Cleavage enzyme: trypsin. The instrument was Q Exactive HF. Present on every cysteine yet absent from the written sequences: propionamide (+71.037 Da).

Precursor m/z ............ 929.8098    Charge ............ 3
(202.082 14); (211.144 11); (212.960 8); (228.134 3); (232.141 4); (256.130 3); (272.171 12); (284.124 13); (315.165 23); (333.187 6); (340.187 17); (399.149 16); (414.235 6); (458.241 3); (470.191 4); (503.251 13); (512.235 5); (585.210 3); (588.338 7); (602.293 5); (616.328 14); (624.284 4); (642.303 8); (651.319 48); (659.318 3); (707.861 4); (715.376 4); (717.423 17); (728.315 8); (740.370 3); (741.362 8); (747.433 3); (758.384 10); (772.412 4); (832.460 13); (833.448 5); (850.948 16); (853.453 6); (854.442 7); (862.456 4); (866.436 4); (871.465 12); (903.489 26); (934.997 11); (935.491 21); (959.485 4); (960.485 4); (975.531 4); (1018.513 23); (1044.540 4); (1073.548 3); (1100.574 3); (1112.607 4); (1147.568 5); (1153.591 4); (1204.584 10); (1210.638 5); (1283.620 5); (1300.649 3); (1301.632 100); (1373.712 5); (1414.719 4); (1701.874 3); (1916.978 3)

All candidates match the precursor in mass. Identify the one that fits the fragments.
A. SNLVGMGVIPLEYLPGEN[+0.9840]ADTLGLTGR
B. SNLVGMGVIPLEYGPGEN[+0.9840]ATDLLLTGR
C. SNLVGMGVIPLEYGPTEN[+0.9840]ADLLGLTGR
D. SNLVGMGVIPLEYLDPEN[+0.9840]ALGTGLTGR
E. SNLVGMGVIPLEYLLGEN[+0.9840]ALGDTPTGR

A, that is, SNLVGMGVIPLEYLPGEN[+0.9840]ADTLGLTGR.

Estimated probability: 99%
Assigned peaks: 1301.632 = y13, 651.319 = y13²⁺, 903.489 = y9, 315.165 = b3, 1018.513 = y10, 340.187 = int. PLE, 717.423 = y7, 399.149 = int. PGEN[+0.9840], 202.082 = b2, 503.251 = int. PLEY, 284.124 = int. PGE, 832.460 = y8, 871.465 = b9, 211.144 = int. IP, 1204.584 = y12, 758.384 = b8, 741.362 = b8-NH3, 854.442 = b9-NH3, 414.235 = b4, 853.453 = b9-H2O, 333.187 = y3, 1147.568 = y11, 1283.620 = y13-H2O, 1373.712 = b13, 602.293 = b6, 1210.638 = b12, 470.191 = int. PGEN[+0.9840]A, 1414.719 = y14, 707.861 = y14²⁺, 232.141 = y2, 659.318 = b7, 228.134 = int. NL, 1916.978 = y18, 740.370 = b8-H2O